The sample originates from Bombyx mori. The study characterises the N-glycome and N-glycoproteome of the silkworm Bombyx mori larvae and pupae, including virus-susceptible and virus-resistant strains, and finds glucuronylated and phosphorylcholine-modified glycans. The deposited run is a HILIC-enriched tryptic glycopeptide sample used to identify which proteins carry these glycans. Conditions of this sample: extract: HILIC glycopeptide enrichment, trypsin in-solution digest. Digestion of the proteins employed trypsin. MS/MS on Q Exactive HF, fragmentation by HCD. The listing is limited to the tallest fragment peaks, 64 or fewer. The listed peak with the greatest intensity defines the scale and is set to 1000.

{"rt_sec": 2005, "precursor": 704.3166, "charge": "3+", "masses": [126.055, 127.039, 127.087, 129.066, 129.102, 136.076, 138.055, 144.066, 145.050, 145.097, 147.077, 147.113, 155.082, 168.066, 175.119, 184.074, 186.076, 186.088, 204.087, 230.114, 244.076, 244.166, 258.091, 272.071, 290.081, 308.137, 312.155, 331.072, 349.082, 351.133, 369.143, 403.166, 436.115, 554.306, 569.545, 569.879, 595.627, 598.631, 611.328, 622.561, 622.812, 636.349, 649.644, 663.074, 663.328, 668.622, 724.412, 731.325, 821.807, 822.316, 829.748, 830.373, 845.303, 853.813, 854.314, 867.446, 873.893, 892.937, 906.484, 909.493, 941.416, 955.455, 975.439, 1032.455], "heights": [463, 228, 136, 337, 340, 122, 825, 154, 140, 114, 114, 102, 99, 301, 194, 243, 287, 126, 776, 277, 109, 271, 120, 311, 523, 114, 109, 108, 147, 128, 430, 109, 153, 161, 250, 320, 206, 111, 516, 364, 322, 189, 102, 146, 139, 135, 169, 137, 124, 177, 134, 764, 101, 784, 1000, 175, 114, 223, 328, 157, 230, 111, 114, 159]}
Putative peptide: TQAENDESASGANAEPHSAPK, possible, 60% / something unlisted, possible, 40%
Precursor neutral mass: 2109.928 Da
Annotation: [(129.102, "y1-18"), (147.113, "y1"), (230.114, "b2"), (244.166, "y2"), (636.349, "y6"), (941.416, "y19^2+")]